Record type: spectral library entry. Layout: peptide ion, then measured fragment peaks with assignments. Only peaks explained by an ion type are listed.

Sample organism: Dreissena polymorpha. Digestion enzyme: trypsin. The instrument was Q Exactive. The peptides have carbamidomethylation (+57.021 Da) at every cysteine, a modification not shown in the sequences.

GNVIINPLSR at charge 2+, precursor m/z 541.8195
<p m="86.0969" h="834"/> <L/I immonium>
<p m="144.0764" h="29"/> <a2>
<p m="155.0448" h="138"/> <b2-17>
<p m="172.0715" h="999"/> <b2>
<p m="175.1189" h="220"/> <y1>
<p m="183.1491" h="58"/> <int(PL-28)>
<p m="185.1647" h="327"/> <int(VI-28)>
<p m="201.1236" h="71"/> <int(LS)>
<p m="211.1441" h="52"/> <int(PL)>
<p m="213.1591" h="145"/> <int(VI)>
<p m="228.1343" h="26"/> <int(IN)>
<p m="243.1450" h="147"/> <a3>
<p m="271.1398" h="460"/> <b3>
<p m="367.1969" h="26"/> <b4-17>
<p m="384.2234" h="52"/> <b4>
<p m="455.2629" h="98"/> <y4-17>
<p m="472.2885" h="276"/> <y4>
<p m="569.3066" h="64"/> <y5-17>
<p m="586.3305" h="349"/> <y5>
<p m="699.4147" h="866"/> <y6>
<p m="812.4987" h="572"/> <y7>
<p m="911.5695" h="61"/> <y8>
Match confidence: very high

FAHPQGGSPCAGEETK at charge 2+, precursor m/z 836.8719
<p m="129.1025" h="216"/> <y1-18>
<p m="130.0863" h="78"/> <y1-17>
<p m="147.1123" h="78"/> <y1>
<p m="187.0711" h="41"/> <int(GE)>
<p m="226.1171" h="63"/> <int(PQ)>
<p m="235.1188" h="86"/> <int(HP)>
<p m="248.1608" h="195"/> <y2>
<p m="338.1610" h="217"/> <b3-18>
<p m="356.1714" h="999"/> <b3>
<p m="359.1907" h="68"/> <y3-18>
<p m="427.1933" h="43"/> <int(PQGGS)>
<p m="563.2682" h="77"/> <y5>
<p m="634.3065" h="54"/> <y6>
<p m="659.2908" h="68"/> <y13^2>
<p m="718.8168" h="176"/> <y14-18^2>
<p m="719.3074" h="56"/> <y14-17^2>
<p m="727.8188" h="63"/> <y14^2>
<p m="782.3589" h="54"/> <b8>
<p m="891.3867" h="262"/> <y8>
<p m="978.4221" h="85"/> <y9>
<p m="1092.4561" h="273"/> <y11>
<p m="1110.4893" h="55"/> <b11>
<p m="1203.4913" h="85"/> <y12-17>
<p m="1299.5596" h="129"/> <y13-18>
<p m="1317.5757" h="868"/> <y13>
Match confidence: very high

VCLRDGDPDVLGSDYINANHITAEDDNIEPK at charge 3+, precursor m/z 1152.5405
<p m="244.1657" h="672"/> <y2>
<p m="252.1076" h="19"/> <int(NH)>
<p m="260.1063" h="19"/> <b2>
<p m="312.1564" h="23"/> <int(PDV)>
<p m="355.1982" h="217"/> <y3-18>
<p m="373.2074" h="21"/> <y3>
<p m="514.7272" h="39"/> <b9^2>
<p m="600.3308" h="73"/> <y5>
<p m="620.8011" h="24"/> <b11^2>
<p m="644.3160" h="36"/> <b5>
<p m="691.3271" h="23"/> <y12^2>
<p m="715.3663" h="23"/> <y6>
<p m="816.3674" h="999"/> <b7>
<p m="830.3877" h="33"/> <y7>
<p m="959.4311" h="24"/> <y8>
<p m="978.9767" h="25"/> <y17^2>
<p m="1028.4437" h="244"/> <b9>
<p m="1030.4689" h="124"/> <y9>
<p m="1106.5173" h="126"/> <b20^2>
<p m="1127.5110" h="185"/> <b10>
<p m="1131.5204" h="323"/> <y10>
<p m="1146.8712" h="40"/> <precursor-17^3>
<p m="1163.0498" h="64"/> <b21^2>
<p m="1213.5804" h="32"/> <b22^2>
<p m="1240.5927" h="157"/> <b11>
<p m="1244.6052" h="130"/> <y11>
<p m="1297.6240" h="32"/> <b12>
<p m="1320.6179" h="85"/> <y24^2>
<p m="1381.6459" h="86"/> <y12>
<p m="1428.6407" h="29"/> <b26^2>
<p m="1485.6647" h="30"/> <b27^2>
<p m="1495.7205" h="35"/> <y13>
<p m="1499.6713" h="173"/> <b14>
<p m="1606.7253" h="29"/> <b29^2>
<p m="1662.7389" h="79"/> <b15>
<p m="1680.7930" h="66"/> <y15>
<p m="1775.8086" h="70"/> <b16>
<p m="1889.8563" h="30"/> <b17>
<p m="1960.9055" h="28"/> <b18>
<p m="2074.9553" h="109"/> <b19>
Match confidence: very high

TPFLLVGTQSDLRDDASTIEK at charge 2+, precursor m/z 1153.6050
<p m="171.1130" h="103"/> <a2>
<p m="199.1077" h="94"/> <b2>
<p m="217.1325" h="76"/> <int(PF-28)>
<p m="245.1286" h="149"/> <int(PF)>
<p m="258.1446" h="210"/> <y2-18>
<p m="261.1608" h="63"/> <int(FL)>
<p m="276.1550" h="153"/> <y2>
<p m="328.1671" h="97"/> <b3-18>
<p m="346.1757" h="549"/> <b3>
<p m="358.2124" h="281"/> <int(PFL)>
<p m="389.2392" h="119"/> <y3>
<p m="431.2654" h="186"/> <a4>
<p m="441.2466" h="93"/> <b4-18>
<p m="459.2597" h="529"/> <b4>
<p m="471.2950" h="181"/> <int(PFLL)>
<p m="490.2859" h="81"/> <y4>
<p m="544.3500" h="150"/> <a5>
<p m="554.3331" h="217"/> <b5-18>
<p m="570.3657" h="79"/> <int(PFLLV)>
<p m="572.3442" h="477"/> <b5>
<p m="577.3202" h="96"/> <y5>
<p m="643.4174" h="71"/> <a6>
<p m="648.3565" h="183"/> <y6>
<p m="653.4011" h="154"/> <b6-18>
<p m="671.4121" h="233"/> <b6>
<p m="763.3781" h="90"/> <y7>
<p m="818.3995" h="80"/> <y15^2>
<p m="924.4738" h="66"/> <y17^2>
<p m="981.0119" h="63"/> <y18^2>
<p m="1034.5107" h="66"/> <y9>
<p m="1103.0669" h="67"/> <y20^2>
<p m="1144.5952" h="169"/> <precursor-18^2>
<p m="1145.0924" h="281"/> <precursor-17^2>
<p m="1147.5956" h="409"/> <y10>
<p m="1262.6328" h="62"/> <y11>
<p m="1349.6603" h="150"/> <y12>
<p m="1477.7145" h="111"/> <y13>
<p m="1543.8009" h="78"/> <b14>
<p m="1578.7562" h="198"/> <y14>
<p m="1617.7625" h="144"/> <y15-18>
<p m="1635.7819" h="999"/> <y15>
<p m="1658.8384" h="177"/> <b15>
<p m="1734.8546" h="555"/> <y16>
<p m="1847.9413" h="289"/> <y17>
<p m="1961.0319" h="65"/> <y18>
Match confidence: high

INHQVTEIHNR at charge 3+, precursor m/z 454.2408
<p m="101.0711" h="196"/> <Q immonium>
<p m="102.0555" h="102"/> <E immonium>
<p m="110.0716" h="999"/> <H immonium>
<p m="112.0871" h="128"/> <R-17 immonium>
<p m="175.1189" h="620"/> <y1>
<p m="213.6140" h="542"/> <y3^2>
<p m="270.1559" h="146"/> <y4^2>
<p m="289.1608" h="301"/> <y2>
<p m="426.2221" h="687"/> <y3>
<p m="539.2999" h="168"/> <y4>
<p m="668.3446" h="168"/> <y5>
<p m="769.3912" h="351"/> <y6>
<p m="868.4636" h="123"/> <y7>
<p m="996.5203" h="153"/> <y8>
Match confidence: very high